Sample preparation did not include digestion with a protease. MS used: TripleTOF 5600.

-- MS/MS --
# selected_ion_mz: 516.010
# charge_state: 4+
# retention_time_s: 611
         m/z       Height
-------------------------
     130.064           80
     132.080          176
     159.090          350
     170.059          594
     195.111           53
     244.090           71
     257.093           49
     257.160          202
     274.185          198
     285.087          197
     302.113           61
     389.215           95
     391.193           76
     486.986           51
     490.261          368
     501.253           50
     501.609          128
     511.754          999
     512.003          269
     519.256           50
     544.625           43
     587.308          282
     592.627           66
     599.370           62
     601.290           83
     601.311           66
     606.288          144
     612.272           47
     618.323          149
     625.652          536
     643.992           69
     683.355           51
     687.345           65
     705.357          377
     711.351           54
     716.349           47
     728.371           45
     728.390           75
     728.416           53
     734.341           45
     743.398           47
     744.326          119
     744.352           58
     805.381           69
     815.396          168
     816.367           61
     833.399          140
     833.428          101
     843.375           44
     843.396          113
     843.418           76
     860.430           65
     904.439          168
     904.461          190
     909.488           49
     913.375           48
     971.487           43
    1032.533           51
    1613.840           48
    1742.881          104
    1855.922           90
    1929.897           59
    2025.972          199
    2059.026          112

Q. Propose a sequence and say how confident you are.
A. WDQETRNVKAQSQTDRV - 99%

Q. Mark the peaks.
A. [(159.090, "immonium W"), (195.111, "y3++"), (244.090, "DQ internal"), (257.160, "y2-NH3"), (274.185, "y2"), (302.113, "b2"), (389.215, "y3"), (490.261, "y4"), (501.609, "y13+++"), (511.754, "parent-NH3++++"), (512.003, "parent-NH3++++ isotope"), (544.625, "y14+++"), (587.308, "y15+++"), (601.290, "y5-NH3"), (606.288, "b10-NH3++"), (618.323, "y5"), (625.652, "y16+++"), (687.345, "y6-H2O"), (705.357, "y6"), (743.398, "y13-NH3++"), (815.396, "y7-H2O"), (816.367, "b6"), (833.399, "y7"), (904.439, "y8"), (913.375, "b7-NH3"), (1032.533, "y9"), (1613.840, "y14-H2O"), (1742.881, "y15-NH3")]